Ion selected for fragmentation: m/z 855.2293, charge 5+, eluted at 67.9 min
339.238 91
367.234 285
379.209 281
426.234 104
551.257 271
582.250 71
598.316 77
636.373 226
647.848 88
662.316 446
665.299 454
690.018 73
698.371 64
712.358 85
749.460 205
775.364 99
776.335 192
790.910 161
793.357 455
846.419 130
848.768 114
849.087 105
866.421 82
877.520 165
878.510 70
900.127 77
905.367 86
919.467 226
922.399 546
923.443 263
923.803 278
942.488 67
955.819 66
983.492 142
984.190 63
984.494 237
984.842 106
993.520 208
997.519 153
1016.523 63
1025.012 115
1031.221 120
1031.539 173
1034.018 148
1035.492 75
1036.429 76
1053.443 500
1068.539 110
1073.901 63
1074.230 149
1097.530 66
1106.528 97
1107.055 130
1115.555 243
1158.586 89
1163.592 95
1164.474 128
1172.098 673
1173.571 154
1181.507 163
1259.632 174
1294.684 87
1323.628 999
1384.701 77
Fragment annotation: int. LPK = 339.238; y3 = 379.209; int. PKEA = 426.234; y5 = 551.257; y10-H2O 2+ = 582.250; b10 2+ = 598.316; int. PKEAPI = 636.373; b11 2+ = 647.848; y6 = 665.299; b12 2+ = 698.371; y7-NH3 = 776.335; b14 2+ = 790.910; y7 = 793.357; b15-NH3 2+ = 846.419; y8-NH3 = 905.367; b16 2+ = 919.467; y8 = 922.399; b25 3+ = 955.819; b17 2+ = 983.492; b26 3+ = 993.520; b8 = 997.519; b18-H2O 2+ = 1025.012; b27 3+ = 1031.221; b18 2+ = 1034.018; y9-NH3 = 1036.429; y9 = 1053.443; b28 3+ = 1073.901; b28 3+ isotope = 1074.230; b19-H2O 2+ = 1106.528; b19 2+ = 1115.555; b20-NH3 2+ = 1163.592; y10-NH3 = 1164.474; b20 2+ = 1172.098; y10 = 1181.507; b11 = 1294.684; b24 2+ = 1384.701
Call: IFLSERHNPTVTGQQEQTYLPKEAPILQMEQNGDFGR (0.99)
Theoretical neutral mass: 4271.1070 Da
Precursor mass error: +0.7 ppm
Backbone bonds with an ion: 20 of 36
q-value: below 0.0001
From protein: La-related protein 4 (Larp4, Q8BWW4)
Residues: 402-438

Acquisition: Taxon: Mus musculus. The sample: strain: NRAS-mutated mouse melanoma cells; material: cultured melanoma cells; medium: HAM F-12 with 10% fetal bovine serum; extract: anti-ARAF immunoprecipitation, on-bead tryptic digest. Digestion was done with trypsin. MS instrument: Q Exactive HF-X | fragmentation: HCD.